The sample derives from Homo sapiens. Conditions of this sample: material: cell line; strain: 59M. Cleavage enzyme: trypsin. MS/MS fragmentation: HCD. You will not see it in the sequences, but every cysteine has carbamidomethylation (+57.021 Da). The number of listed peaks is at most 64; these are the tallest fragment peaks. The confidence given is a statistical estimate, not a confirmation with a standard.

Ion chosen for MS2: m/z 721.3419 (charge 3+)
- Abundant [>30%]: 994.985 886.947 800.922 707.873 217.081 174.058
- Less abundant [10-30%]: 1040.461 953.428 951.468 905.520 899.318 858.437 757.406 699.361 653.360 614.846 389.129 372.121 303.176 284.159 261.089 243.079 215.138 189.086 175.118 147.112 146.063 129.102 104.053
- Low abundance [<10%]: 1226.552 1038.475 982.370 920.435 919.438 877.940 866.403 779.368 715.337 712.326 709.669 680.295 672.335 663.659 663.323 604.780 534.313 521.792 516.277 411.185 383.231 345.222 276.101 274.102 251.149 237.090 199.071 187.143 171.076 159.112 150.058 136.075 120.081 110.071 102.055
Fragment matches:
| m/z | ion |
|---|---|
| 175.118 | y1 +R |
| 905.520 | y8 |
| 521.792 | y9(2+) +H |
| 614.846 | y11(2+) +SV |
| 707.873 | y13(2+) +GE |
| 757.406 | y14(2+) +V |
| 800.922 | y15(2+) +S |
| 858.437 | y16(2+) +D |
| 886.947 | y17(2+) +G |
| 951.468 | y18(2+) +E |
| 994.985 | y19(2+) +S |
| 663.659 | y19(3+) |
| 174.058 | b1 +[+42.0106]-M |
| 261.089 | b2 +S |
| 303.176 | y5-H2O(2+) |
| 699.361 | y13-NH3(2+) |
| 877.940 | y17-H2O(2+) |
| 243.079 | b2-H2O |
| 372.121 | b3-H2O |
| 146.063 | a1 |
| 715.337 | precursor-H2O(3+) |
| 189.086 | internal SE-CO |
| 199.071 | internal SE-H2O |
| 217.081 | internal SE |
| 274.102 | internal SEG |
| 284.159 | internal PSV |
| 383.231 | internal PSVV |
| 389.129 | internal SEGD |
| 102.055 | immonium E |
| 104.053 | immonium M |
| 110.071 | immonium H |
| 136.075 | immonium Y |
Sequences that fit:
1. [+42.0106]-MSEGDSVGESVHGKPSVVYR - confident
Mods: acetylation on the N-terminus | Formula: C91H144N26O33S | Intensity explained: 68% | Backbone bonds with an ion: 11 of 19 | Taxon: Homo sapiens | Stretches of unproven order: G8-E9, S10-V11, G13-Y19